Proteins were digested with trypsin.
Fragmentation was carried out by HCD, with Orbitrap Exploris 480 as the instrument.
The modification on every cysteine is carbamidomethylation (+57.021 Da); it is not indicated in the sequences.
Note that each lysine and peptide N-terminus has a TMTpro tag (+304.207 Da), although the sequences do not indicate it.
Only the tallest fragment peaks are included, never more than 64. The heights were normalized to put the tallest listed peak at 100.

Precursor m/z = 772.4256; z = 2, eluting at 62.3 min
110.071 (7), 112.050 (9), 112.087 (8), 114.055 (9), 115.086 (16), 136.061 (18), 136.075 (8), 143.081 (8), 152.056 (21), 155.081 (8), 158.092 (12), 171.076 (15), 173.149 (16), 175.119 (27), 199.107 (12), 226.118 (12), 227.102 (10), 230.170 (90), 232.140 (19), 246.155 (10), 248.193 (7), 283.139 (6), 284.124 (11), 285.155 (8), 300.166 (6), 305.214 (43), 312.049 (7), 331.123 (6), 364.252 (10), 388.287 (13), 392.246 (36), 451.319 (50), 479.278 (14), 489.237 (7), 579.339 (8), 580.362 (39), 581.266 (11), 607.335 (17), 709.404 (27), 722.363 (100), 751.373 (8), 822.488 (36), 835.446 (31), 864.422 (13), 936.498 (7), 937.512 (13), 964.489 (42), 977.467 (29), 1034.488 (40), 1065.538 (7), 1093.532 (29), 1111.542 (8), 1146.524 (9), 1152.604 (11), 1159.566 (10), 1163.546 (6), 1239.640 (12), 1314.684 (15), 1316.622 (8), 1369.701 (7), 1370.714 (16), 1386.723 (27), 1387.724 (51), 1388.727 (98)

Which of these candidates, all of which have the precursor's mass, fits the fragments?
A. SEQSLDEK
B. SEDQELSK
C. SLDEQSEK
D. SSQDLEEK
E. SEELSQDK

D, sequence SSQDLEEK.

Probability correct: 99%
What each peak is:
tag ion: 305.21
int(SQD): 331.12
a1: 364.25
b1: 392.25
y1: 451.32
b2: 479.28
a3: 579.34
y2: 580.36
b3: 607.34
y3: 709.40
b4: 722.36
y4: 822.49
b5: 835.45
a6: 936.50
y5: 937.51
b6: 964.49
a7: 1065.54
b7: 1093.53
y7: 1152.60